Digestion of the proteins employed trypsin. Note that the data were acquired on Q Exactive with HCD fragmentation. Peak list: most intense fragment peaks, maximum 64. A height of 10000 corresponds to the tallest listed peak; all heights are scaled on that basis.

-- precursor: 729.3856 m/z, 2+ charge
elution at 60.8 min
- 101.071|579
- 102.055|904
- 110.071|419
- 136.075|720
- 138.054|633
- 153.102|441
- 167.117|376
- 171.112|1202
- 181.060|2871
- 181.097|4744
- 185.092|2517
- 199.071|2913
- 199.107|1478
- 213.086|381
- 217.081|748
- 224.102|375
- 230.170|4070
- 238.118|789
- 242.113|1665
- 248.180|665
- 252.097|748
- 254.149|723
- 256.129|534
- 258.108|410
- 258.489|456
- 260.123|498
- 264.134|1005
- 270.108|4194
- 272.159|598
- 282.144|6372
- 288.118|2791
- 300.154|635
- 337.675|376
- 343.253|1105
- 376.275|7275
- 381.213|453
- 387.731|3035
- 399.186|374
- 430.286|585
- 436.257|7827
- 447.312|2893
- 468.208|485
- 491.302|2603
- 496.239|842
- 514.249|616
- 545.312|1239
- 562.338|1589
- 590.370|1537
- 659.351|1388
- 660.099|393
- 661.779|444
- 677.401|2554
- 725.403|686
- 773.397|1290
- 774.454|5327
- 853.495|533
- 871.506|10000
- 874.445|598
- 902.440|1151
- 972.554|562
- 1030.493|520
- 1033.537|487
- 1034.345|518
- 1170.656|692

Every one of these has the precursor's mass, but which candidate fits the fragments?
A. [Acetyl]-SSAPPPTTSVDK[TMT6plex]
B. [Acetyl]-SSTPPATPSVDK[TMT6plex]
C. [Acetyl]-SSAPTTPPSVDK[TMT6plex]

Candidate C. Matched fragment ions of the b and y series: 7 for A, 6 for B and 11 for C.

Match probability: 0.99
Peak annotations:
376.28: y1
491.30: y2
590.37: y3
677.40: y4
774.45: y5
871.51: y6
436.26: y6^2
972.55: y7
1170.66: y9
217.08: b2
288.12: b3
853.50: y6-H2O
199.07: b2-H2O
270.11: b3-H2O
468.21: b5-H2O
102.06: a1
260.12: a3
171.11: int(PT-CO)
181.10: int(PT-H2O)
185.09: int(PS)
199.11: int(PT)
238.12: int(SAP-H2O)
256.13: int(SAP)
264.13: int(PPS-H2O)
282.14: int(PPS)
300.15: int(PTT)
381.21: int(PPSV)
399.19: int(PSVD)
496.24: int(PPSVD)
230.17: intact tag